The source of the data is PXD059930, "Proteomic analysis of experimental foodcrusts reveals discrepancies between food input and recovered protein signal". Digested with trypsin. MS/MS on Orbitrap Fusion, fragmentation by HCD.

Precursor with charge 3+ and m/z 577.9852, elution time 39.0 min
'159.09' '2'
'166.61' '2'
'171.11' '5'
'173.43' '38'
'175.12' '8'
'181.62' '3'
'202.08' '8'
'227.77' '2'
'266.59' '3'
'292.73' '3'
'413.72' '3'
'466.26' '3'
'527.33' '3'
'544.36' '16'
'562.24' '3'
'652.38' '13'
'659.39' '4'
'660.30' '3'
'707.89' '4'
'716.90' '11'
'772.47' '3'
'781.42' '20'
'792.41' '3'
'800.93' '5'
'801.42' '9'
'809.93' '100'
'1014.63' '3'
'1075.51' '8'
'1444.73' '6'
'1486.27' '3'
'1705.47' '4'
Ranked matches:
1. IGEEFIRDLDQLKR - 99%
Modified residues: none; Chemical formula: C76H126N22O24; Theoretical neutral mass: 1730.9315 Da; Precursor mass error: +1.3 ppm; Explained intensity: 67%; Cleavages seen: 8 of 13; Species: Salmo salar; Observed mass: 1730.934 Da
Labelled peaks:
  171.11 b2
  175.12 y1
  527.33 y4-NH3
  544.36 y4
  652.38 y10++
  659.39 y5
  707.89 y11-H2O++
  716.90 y11++
  772.47 y6
  781.42 y12++
  800.93 y13-H2O++
  801.42 y13-NH3++
  809.93 y13++